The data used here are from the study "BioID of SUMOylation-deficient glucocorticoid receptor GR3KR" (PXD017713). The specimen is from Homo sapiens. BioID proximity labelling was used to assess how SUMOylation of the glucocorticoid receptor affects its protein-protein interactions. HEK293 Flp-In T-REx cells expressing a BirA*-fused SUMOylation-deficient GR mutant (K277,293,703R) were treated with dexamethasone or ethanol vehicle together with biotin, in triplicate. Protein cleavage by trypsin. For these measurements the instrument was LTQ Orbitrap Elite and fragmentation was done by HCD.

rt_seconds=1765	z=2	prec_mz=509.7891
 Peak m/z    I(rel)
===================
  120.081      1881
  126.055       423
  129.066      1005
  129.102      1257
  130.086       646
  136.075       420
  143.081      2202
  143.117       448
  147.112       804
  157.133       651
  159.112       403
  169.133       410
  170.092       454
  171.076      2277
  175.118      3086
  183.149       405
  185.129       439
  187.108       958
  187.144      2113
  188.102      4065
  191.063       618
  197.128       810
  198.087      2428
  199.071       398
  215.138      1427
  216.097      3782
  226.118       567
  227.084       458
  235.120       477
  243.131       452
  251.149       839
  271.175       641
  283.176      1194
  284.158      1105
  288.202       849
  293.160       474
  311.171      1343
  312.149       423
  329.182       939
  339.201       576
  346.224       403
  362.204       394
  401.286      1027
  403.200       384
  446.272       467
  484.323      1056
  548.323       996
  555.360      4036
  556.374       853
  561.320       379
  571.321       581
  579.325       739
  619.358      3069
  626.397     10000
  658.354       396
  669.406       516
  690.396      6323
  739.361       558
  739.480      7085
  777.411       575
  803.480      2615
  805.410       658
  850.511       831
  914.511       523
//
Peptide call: NTLAAM[+15.9949]LIR (secure)
PTMs: oxidation on M6
Matched intensity: 61%
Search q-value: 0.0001
Protein's organism: Escherichia coli
Precursor neutral mass: 1017.564 Da
Order not shown by the fragments: N1-T2
Explained peaks: 175.118 y(1), 188.102 a(2), 198.087 b(2)-H2O, 199.071 b(2)-NH3, 216.097 b(2), 271.175 y(2)-NH3, 288.202 y(2), 311.171 b(3)-H2O, 329.182 b(3), 401.286 y(3), 403.200 internal-LAAM[+15.9949], 484.323 y(4)-CH4SO, 548.323 y(4), 555.360 y(5)-CH4SO, 619.358 y(5), 626.397 y(6)-CH4SO, 690.396 y(6), 739.480 y(7)-CH4SO, 803.480 y(7)